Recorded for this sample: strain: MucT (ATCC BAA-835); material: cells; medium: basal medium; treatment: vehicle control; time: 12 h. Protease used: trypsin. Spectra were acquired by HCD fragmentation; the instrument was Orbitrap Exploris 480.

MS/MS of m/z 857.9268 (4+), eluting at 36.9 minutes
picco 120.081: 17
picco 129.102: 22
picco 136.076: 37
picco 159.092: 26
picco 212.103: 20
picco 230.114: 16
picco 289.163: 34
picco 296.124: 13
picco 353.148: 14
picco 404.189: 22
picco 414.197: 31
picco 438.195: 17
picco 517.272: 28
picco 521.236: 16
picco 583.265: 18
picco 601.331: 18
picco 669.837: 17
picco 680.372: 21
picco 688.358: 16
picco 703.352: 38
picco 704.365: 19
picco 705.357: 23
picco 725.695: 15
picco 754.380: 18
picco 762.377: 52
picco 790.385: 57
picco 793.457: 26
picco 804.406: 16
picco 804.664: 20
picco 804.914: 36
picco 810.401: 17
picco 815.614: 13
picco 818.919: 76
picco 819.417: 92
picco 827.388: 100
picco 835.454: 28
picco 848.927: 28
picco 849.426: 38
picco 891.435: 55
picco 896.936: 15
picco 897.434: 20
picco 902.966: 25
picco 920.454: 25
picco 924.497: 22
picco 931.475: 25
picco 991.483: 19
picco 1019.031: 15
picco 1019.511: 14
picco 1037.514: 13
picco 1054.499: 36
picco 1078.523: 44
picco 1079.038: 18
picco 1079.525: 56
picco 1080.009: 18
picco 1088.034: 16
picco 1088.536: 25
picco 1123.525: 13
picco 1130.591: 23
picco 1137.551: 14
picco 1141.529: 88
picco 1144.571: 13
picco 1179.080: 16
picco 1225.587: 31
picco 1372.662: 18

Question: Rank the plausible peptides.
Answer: NDKRPEILGAEDANLPAGPDTISYTSWLDNR
ID confidence: 0.99

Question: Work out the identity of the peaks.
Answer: {"289.16": "y2", "404.19": "y3", "517.27": "y4", "703.35": "y5", "790.39": "y6", "891.44": "y7", "1054.50": "y8", "1141.53": "y9", "896.94": "y16++", "669.84": "b12++", "705.36": "b13++", "762.38": "b14++", "818.92": "b15++", "902.97": "b17++", "931.48": "b18++", "1037.51": "b20++", "1088.03": "b21++", "725.70": "b21+++", "1144.57": "b22++", "1123.53": "y9-H2O", "810.40": "b15-NH3++", "1079.04": "b21-H2O++", "1079.53": "b21-NH3++", "414.20": "internal-DANL", "438.20": "internal-PAGPD", "136.08": "imm. Y", "159.09": "imm. W", "819.42": "b15++ M+1", "897.43": "y16++ M+1", "1088.54": "b21++ M+1"}
Further peaks fit a co-eluting peptide: QTLFFSATMSPEISR, 2+, precursor 857.92. Ions: b2 230.11, y5 601.33, y8 920.45, y9 991.48, y10 1078.52, y11 1225.59, y12 1372.66